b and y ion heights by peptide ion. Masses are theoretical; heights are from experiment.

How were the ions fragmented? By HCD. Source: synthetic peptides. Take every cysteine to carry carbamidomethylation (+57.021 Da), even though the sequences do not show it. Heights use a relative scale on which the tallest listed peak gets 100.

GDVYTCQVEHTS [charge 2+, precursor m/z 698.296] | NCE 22
173.056:2 b2
207.098:5 y2
272.124:47 b3
344.156:18 y3
430.682:2 y7++
435.187:19 b4
473.199:22 y4
481.206:5 y8++
536.235:22 b5
562.737:54 y9++
572.267:23 y5
595.251:4 b10++
612.272:25 y10++
645.775:13 b11++
669.785:1 y11++
696.266:7 b6
700.326:17 y6
824.324:9 b7
860.357:55 y7
923.393:13 b8
961.404:100 y8
1052.435:9 b9
1124.468:52 y9
1189.494:6 b10
1223.536:2 y10

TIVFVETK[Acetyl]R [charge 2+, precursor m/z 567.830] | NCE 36
175.119:19 y1
215.139:86 b2
314.207:17 b3
345.224:2 y2
411.229:1 y6++
446.272:19 y3
461.276:2 b4
575.315:50 y4
674.383:70 y5
821.452:100 y6
920.520:95 y7

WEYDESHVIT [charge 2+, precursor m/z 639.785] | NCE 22
120.066:13 y1
233.150:18 y2
316.129:69 b2
332.218:1 y3
469.277:3 y4
474.180:10 b7++
479.193:8 b3
482.225:2 y8++
523.714:52 b8++
556.309:7 y5
580.256:69 b9++
594.219:3 b4
685.352:6 y6
723.262:3 b5
800.378:18 y7
947.353:7 b7
963.442:100 y8
1046.421:36 b8
1092.484:21 y9
1159.505:11 b9

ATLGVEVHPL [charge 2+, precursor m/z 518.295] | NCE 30
132.102:16 y1
173.092:34 b2
229.155:49 y2
286.176:1 b3
343.198:10 b4
347.200:7 y6++
366.214:22 y3
432.253:18 y8++
442.266:2 b5
465.282:10 y4
482.777:1 y9++
571.309:2 b6
594.325:35 y5
693.393:19 y6
750.414:100 y7
807.436:3 b8
863.499:36 y8

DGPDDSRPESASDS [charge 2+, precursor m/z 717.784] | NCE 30
106.050:18 y1
221.077:84 y2
270.108:20 b3
308.109:33 y3
379.146:12 y4
385.135:20 b4
500.162:13 b5
528.715:15 b10++
564.234:15 b11++
607.750:29 b12++
631.760:100 y12++
665.263:14 b13++
692.273:38 y7
743.295:49 b7
848.374:35 y8
935.406:49 y9
969.391:34 b9
1050.433:41 y10
1056.423:26 b10
1127.460:64 b11
1165.460:31 y11
1214.492:53 b12
1329.519:12 b13

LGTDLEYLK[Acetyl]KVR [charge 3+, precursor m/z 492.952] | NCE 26
171.113:8 b2
175.119:3 y1
272.160:1 b3
274.187:3 y2
286.698:1 y4++
343.240:1 y5++
387.187:2 b4
402.282:4 y3
424.771:6 y6++
489.293:6 y7++
545.835:17 y8++
572.388:6 y4
603.348:19 y9++
653.872:37 y10++
682.383:100 y11++
685.472:5 y5
848.535:7 y6
977.578:5 y7